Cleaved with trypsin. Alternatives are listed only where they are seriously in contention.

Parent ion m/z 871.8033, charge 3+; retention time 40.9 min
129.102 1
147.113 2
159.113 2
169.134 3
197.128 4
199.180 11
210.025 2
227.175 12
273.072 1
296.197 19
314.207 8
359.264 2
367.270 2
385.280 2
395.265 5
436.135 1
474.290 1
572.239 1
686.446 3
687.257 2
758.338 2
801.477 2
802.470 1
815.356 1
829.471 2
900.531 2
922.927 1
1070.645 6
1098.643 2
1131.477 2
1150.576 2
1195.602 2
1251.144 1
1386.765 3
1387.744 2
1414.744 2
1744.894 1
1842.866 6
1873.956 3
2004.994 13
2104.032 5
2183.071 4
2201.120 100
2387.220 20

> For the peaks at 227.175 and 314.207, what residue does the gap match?
The separation is 87.032, consistent with serine (S) at residue mass 87.032.

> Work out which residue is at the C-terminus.
Lysine, symbol K.

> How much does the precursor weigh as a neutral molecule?
From (m/z − 1.00728) × 3 we get 2612.388 Da.

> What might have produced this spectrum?
ILSVPVMEN[+0.9840]DKGC[+57.0215]VGLVDVLDLVK (0.95)

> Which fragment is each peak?
y_1+ at 147.11; y_3+ at 359.26; y_4+ at 474.29; y_6+ at 686.45; y_7+ at 801.48; y_8+ at 900.53; y_10+ at 1070.65; y_13+ at 1386.77; y_17+ at 1873.96; y_18+ at 2004.99; y_20+ at 2201.12; y_22+ at 2387.22; b_2+ at 227.18; b_3+ at 314.21; y_1-H2O+ at 129.10; b_3-H2O+ at 296.20; b_4-H2O+ at 395.27; a_2+ at 199.18; int VP-CO at 169.13; int VP at 197.13; int PVMEN[+0.9840] at 572.24

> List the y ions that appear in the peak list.
y1, y3, y4, y6, y7, y8, y10, y13, y17, y18, y20 and y22.

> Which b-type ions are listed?
b2 and b3.

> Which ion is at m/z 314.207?
m/z 314.207 is assigned as b_3+, that is, the first 3 residues (ILS), charge 1+.